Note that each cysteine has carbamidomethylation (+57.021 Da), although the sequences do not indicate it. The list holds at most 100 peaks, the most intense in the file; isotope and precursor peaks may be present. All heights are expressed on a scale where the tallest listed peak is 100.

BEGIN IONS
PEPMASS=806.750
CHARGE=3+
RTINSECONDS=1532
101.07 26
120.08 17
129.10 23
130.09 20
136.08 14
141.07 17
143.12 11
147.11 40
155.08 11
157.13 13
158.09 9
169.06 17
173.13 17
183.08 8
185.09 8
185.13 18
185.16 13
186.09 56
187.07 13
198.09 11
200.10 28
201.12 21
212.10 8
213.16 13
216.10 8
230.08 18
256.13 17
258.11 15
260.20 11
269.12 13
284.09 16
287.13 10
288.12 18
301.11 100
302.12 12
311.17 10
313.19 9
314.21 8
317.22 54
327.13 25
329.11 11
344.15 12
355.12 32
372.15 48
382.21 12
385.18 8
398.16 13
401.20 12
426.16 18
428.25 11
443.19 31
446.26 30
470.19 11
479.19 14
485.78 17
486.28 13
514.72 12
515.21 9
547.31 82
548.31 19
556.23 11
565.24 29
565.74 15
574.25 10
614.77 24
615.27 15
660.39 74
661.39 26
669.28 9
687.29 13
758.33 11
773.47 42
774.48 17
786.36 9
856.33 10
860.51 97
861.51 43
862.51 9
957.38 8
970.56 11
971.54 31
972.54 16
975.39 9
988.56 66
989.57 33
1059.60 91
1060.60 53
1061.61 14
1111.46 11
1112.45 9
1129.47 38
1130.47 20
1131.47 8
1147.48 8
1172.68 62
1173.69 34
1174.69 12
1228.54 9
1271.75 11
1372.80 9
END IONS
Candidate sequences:
1) ANDAAGDGTTTATVLAQSIITEGLK - 99%
Modifications: none
Formula: C101H172N28O40
Intensity explained: 82%
Backbone bonds with an ion: 17 of 24
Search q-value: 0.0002
Measured neutral mass: 2417.228 Da
Explained peaks: imm. Q 101.07, y1-H2O 129.10, y1-NH3 130.09, y1 147.11, LA-CO internal 157.13, a2 158.09, b2-NH3 169.06, TV-CO internal 173.13, LA internal 185.13, VL-CO internal 185.16, b2 186.09, DA internal 187.07, QS-H2O internal 198.09, AQ internal 200.10, TV internal 201.12, VL internal 213.16, QS internal 216.10, ND internal 230.08, DAA internal 258.11, y2 260.20, AQS-H2O internal 269.12, b3-NH3 284.09, AQS internal 287.13, TEG internal 288.12, b3 301.11, b3 isotope 302.12, LAQ internal 313.19, TVL internal 314.21, y3 317.22, a4 344.15, b4-NH3 355.12, b4 372.15, ITEG internal 401.20, b5-NH3 426.16, y4-H2O 428.25, b5 443.19, y4 446.26, y9-H2O++ 485.78, y9-H2O++ isotope 486.28, y5 547.31, y5 isotope 548.31, y6 660.39, y6 isotope 661.39, y7 773.47, y7 isotope 774.48, b10-H2O 856.33, y8 860.51, y8 isotope 861.51, y8 2nd isotope 862.51, b11-H2O 957.38, y9-H2O 970.56, y9-NH3 971.54, y9-NH3 isotope 972.54, y9 988.56, y9 isotope 989.57, y10 1059.60, y10 isotope 1060.60, y10 2nd isotope 1061.61, b13-H2O 1129.47, b13-H2O isotope 1130.47, b13-H2O 2nd isotope 1131.47, b13 1147.48, y11 1172.68, y11 isotope 1173.69, y11 2nd isotope 1174.69, b14-H2O 1228.54, y12 1271.75, y13 1372.80

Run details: Cleaved with trypsin. Recorded with HCD fragmentation (instrument: Q Exactive HF).